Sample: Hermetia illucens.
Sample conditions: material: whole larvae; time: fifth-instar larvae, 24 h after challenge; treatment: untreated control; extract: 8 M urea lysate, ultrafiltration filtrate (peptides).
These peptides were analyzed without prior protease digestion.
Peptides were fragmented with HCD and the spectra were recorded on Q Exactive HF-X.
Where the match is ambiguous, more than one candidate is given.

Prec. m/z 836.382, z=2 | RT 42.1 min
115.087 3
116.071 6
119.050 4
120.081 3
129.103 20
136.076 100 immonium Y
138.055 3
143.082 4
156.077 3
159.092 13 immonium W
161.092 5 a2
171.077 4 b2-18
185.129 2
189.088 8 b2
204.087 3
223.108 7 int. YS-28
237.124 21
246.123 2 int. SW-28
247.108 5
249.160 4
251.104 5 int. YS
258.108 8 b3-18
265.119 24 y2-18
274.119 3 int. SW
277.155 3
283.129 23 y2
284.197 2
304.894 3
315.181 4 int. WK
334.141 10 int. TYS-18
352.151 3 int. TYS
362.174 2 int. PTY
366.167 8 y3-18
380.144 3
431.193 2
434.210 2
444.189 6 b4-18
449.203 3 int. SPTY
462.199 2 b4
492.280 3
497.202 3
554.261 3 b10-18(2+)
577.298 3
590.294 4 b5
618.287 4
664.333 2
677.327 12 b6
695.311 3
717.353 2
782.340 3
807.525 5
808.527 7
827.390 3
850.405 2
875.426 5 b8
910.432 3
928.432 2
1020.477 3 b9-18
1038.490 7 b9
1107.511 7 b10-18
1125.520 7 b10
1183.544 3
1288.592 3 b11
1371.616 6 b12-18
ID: STSWKSPTYSYTYT 0.99
PTMs: none; Intensity explained: 67%; Bonds covered: 9 of 13; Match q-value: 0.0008; From protein: Fibroin heavy chain-like (HERILL_LOCUS12828, A0A7R8V2A5); Species: Hermetia illucens; Observed mass: 1670.749 Da